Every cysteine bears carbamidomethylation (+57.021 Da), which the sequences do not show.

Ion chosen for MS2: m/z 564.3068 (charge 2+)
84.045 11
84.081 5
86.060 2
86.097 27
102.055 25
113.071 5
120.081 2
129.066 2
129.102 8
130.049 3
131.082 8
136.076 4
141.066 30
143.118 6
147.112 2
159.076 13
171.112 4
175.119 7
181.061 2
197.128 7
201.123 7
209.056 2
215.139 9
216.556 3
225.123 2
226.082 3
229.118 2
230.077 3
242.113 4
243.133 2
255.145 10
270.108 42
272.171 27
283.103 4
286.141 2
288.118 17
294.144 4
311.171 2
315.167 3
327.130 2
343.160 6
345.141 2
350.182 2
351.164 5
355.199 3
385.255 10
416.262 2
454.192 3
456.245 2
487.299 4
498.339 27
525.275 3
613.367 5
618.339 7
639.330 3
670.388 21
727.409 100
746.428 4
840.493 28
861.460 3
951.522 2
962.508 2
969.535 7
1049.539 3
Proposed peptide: GTEIGGDIIPR - 0.99
Modifications: none
Elemental formula: C48H82N14O17
Explained intensity: 80%
Bonds covered: 9 of 10
Source protein: 3-phosphoshikimate 1-carboxyvinyltransferase (aroA, Q8DUV8)
Order not fixed by the main ion series: G1-T2
Marked peaks: 727.409 [y7]; 270.108 [b3-H2O]; 141.066 [b2-H2O]; 840.493 [y8]; 498.339 [y4]; 86.097 [L/I immonium]; 272.171 [y2]; 102.055 [E immonium]; 670.388 [y6]; 288.118 [b3]; 159.076 [b2]; 84.045 [E-H2O immonium]; 255.145 [y2-NH3]; 385.255 [y3]; 215.139 [int EI-CO]; 131.082 [a2]; 969.535 [y9]; 175.119 [y1]; 201.123 [int DI-CO]; 143.118 [int IG-CO]; 343.160 [int IGGD]; 613.367 [y5]; 171.112 [int IG]; 230.077 [int GGD]; 355.199 [y7-H2O 2+]; 951.522 [y9-H2O]; 286.141 [int GDI]; 229.118 [int DI]; 225.123 [int EI-H2O]; 243.133 [int EI]

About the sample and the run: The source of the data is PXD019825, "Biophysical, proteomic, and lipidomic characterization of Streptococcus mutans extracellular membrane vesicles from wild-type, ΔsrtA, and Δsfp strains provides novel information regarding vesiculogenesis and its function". The sample under study is from Streptococcus mutans serotype C. Recorded for this sample: material: cytoplasmic membrane; medium: Terleckyj defined medium; genotype: srtA deletion. The digest was prepared with trypsin. Measurements were performed with Q Exactive HF as the instrument.